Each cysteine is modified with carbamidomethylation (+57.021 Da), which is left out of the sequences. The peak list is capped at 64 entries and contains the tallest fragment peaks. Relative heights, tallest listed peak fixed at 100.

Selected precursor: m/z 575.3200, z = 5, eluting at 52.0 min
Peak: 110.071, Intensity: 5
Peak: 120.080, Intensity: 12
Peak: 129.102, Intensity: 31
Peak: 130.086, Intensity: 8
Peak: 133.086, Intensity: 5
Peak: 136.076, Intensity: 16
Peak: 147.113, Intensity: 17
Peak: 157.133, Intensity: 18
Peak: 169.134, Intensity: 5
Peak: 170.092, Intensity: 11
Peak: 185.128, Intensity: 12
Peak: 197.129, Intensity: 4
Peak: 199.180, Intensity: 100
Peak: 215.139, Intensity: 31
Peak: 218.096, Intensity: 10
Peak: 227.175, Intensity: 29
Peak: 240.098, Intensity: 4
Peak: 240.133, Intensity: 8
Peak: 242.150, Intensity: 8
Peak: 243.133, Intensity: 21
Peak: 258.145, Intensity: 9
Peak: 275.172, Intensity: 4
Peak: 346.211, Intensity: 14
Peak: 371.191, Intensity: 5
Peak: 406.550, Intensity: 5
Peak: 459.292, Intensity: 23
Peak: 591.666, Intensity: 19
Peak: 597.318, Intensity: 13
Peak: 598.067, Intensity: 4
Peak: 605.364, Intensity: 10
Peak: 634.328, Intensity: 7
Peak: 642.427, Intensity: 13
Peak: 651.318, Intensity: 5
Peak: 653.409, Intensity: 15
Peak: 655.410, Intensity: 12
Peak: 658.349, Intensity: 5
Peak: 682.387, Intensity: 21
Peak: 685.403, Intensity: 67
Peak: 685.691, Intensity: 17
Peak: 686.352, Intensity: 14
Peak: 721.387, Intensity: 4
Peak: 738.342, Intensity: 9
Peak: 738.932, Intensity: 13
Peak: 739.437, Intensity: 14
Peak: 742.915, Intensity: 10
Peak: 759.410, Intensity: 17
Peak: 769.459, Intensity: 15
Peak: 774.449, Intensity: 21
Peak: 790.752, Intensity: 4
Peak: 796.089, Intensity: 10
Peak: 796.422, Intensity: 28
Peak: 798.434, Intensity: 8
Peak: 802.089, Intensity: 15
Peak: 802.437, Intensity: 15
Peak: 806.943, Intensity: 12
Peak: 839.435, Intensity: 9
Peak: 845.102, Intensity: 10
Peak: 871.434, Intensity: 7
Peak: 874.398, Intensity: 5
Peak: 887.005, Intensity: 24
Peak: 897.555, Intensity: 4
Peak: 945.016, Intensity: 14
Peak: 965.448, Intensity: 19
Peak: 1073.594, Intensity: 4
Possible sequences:
#1 LILEQMQKDPQALSEHLKNPVIAQK at M+1 | 0.85
PTMs: none
Molecular formula: C127H215N35O38S
Calculated mass: 2870.5688 Da
Share of listed intensity explained: 43%
Order taken from the database: L3-D9, P10-Q11, E15-L17, P20-V21
Explained peaks: 199.180 [a2], 129.102 [y1-H2O], 227.175 [b2], 887.005 [y16++], 459.292 [y4], 682.387 [y12++], 774.449 [y14++], 591.666 [y16+++], 147.113 [y1], 769.459 [y7], 346.211 [y3], 739.437 [y13++ isotope], 738.932 [y13++], 655.410 [y6], 839.435 [b7-NH3], 258.145 [y2-NH3], 130.086 [y1-NH3], 798.434 [b14++], 110.071 [immonium H], 371.191 [internal LEQ], 897.555 [y8], 275.172 [y2]

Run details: The analysed material came from Homo sapiens. Enzymatic digestion was performed using trypsin. Fragmentation mode: HCD.